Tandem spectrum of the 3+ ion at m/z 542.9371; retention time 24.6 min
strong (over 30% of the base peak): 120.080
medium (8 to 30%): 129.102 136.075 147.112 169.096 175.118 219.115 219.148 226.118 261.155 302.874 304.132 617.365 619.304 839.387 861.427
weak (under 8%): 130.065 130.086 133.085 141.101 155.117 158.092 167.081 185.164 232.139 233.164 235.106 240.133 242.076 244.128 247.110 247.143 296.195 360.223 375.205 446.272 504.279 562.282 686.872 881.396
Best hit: KVEFLEDFGSDVNK (confidence 99%)
Modifications: none
Calculated mass: 1625.7937 Da
Cleavages seen: 9 of 13
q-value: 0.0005
From protein: Pre-mRNA-processing factor 39 (Prpf39, Q8K2Z2)
Position in protein: 571-584
Ion assignments: 147.112 y1 +K, 261.155 y2 +N, 360.223 y3 +V, 562.282 y5 +SD, 619.304 y6 +G, 881.396 y8 +DF, 504.279 b4, 617.365 b5 +L, 861.427 b7 +ED, 129.102 y1-H2O, 130.086 y1-NH3, 244.128 y2-NH3, 120.080 immonium F

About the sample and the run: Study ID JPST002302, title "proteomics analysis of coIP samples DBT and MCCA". The sample derives from Mus musculus. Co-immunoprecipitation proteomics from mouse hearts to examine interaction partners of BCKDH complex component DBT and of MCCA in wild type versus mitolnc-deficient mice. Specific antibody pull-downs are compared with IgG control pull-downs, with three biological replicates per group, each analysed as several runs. Sample conditions: genotype: wild type; treatment: anti-MCCA antibody pull-down. The protease here was trypsin. Setup: Q Exactive, HCD.